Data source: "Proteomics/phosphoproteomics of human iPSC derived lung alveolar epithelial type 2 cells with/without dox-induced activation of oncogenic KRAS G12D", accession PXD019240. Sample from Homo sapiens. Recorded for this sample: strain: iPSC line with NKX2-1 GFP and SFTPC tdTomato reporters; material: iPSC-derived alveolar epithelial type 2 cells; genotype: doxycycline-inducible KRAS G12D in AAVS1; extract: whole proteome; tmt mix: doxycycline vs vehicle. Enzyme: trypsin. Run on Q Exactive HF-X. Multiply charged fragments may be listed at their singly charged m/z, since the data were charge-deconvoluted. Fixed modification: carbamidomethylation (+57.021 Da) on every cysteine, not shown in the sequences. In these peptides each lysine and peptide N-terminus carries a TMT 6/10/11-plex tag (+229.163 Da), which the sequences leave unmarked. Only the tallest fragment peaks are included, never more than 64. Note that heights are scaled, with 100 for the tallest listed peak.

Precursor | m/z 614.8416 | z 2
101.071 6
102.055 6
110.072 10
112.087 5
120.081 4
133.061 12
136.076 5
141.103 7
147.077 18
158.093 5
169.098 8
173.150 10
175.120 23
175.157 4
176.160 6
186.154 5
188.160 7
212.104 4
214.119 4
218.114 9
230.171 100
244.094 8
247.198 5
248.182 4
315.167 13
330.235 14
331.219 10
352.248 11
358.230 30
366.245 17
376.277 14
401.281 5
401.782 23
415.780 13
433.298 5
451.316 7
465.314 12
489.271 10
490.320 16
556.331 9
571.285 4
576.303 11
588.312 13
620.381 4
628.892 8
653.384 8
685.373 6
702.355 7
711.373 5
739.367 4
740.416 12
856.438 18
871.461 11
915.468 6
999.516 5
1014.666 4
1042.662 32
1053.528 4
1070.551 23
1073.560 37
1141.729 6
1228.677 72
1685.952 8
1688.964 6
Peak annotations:
imm(Q) 101.071
imm(Y) 136.076
intact tag 230.171
a1 330.235
b1 358.230
y1 376.277
y2 433.298
b2 489.271
y3 490.320
b3 576.303
y4 653.384
a4 711.373
b4 739.367
y5 740.416
y6 871.461
prec 1228.677
Leading candidate: QMSYGGK
Confidence: 99%
Modifications: only the fixed ones; Theoretical neutral mass: 1227.6687 Da; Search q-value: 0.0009; Organism: Homo sapiens; Measured neutral mass: 1227.669 Da; Residues the ladder does not order: none